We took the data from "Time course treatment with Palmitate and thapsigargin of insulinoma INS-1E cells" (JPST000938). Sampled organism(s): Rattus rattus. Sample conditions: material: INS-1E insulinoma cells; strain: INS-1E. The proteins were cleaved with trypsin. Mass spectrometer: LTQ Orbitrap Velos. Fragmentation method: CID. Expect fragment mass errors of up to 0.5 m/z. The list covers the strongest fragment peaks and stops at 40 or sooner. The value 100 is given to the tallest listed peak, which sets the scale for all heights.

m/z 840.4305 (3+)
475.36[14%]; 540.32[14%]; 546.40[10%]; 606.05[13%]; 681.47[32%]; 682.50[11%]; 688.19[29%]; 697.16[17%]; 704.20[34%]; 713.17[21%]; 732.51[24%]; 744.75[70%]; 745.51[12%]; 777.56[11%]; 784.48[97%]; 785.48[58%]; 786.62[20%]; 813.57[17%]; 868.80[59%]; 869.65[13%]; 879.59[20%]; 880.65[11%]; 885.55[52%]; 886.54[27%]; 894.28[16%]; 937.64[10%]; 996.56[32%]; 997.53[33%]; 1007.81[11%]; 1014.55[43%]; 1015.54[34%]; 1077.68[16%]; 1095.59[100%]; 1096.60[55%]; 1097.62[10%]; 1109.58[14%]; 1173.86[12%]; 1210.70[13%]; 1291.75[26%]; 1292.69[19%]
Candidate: [iTRAQ8plex]-AVAGEFSEPVTLETPAFM[Oxidation]FR, probability 99%
Mass error: -1.0 ppm
Cleavages seen: 11 of 19
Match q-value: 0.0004
From protein: Fibronectin type III and SPRY domain-containing protein 1 (Fsd1, A0A9K3Y875)
Position in protein: 252-271
Observed mass: 2518.270 Da
Stretches of unproven order: A1-V2, G4-E5, P9-V10, P15-R20
Peak identities:
* 475.36 = b2
* 546.40 = b3
* 606.05 = y10-18(2+)
* 688.19 = b11-18(2+)
* 697.16 = b11(2+)
* 713.17 = y12(2+)
* 732.51 = b5
* 744.75 = b12-18(2+)
* 777.56 = y13(2+)
* 784.48 = y6
* 785.48 = y6 M+1
* 868.80 = b14(2+)
* 879.59 = b6
* 880.65 = b6 M+1
* 885.55 = y7
* 886.54 = y7 M+1
* 996.56 = y8-18
* 997.53 = y8-17
* 1014.55 = y8
* 1015.54 = y8 M+1
* 1077.68 = b8-18
* 1095.59 = b8
* 1096.60 = b8 M+1
* 1109.58 = y9-18
* 1210.70 = y10-18
* 1291.75 = b10
* 1292.69 = b10 M+1